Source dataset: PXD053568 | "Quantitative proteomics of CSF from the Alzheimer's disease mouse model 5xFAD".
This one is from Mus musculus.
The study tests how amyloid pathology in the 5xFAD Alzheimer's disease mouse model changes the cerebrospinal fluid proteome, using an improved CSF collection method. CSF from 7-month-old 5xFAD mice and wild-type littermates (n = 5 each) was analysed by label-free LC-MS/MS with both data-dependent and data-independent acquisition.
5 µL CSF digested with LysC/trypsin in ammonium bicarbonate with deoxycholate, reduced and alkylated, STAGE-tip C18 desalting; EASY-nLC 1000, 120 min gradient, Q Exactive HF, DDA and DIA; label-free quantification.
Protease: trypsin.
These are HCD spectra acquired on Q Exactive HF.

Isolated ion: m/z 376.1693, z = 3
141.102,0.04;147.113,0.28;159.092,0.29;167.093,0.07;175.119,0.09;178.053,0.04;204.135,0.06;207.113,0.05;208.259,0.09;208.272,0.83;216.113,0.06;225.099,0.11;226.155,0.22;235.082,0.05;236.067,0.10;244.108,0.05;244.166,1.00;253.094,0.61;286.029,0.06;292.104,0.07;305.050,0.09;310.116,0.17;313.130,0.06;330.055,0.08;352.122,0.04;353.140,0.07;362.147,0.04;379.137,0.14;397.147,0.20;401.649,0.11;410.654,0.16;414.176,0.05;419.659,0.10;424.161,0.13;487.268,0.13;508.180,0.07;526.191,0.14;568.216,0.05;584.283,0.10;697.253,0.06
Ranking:
1. DHGSENGWPK, 0.99
Modified residues: none
Molecular formula: C48H67N15O17
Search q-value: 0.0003
Protein match: Lymphocyte antigen 86 (Ly86, O88188)
Species: Mus musculus
Neutral mass: 1125.486 Da
Peptide ends: one end was not made by the enzyme
Order taken from the database: D1-H2
Identified fragments: 244.17: y2 | 253.09: b2 | 159.09: immonium W | 147.11: y1 | 226.16: y2-H2O | 397.15: b4 | 310.12: b3 | 526.19: b5 | 379.14: b4-H2O | 487.27: y4 | 225.10: a2 | 584.28: y5-NH3 | 508.18: b5-H2O | 292.10: b3-H2O | 697.25: b7 | 216.11: internal GW-CO | 244.11: internal GW | 207.11: y3-NH3^2 | 235.08: b2-H2O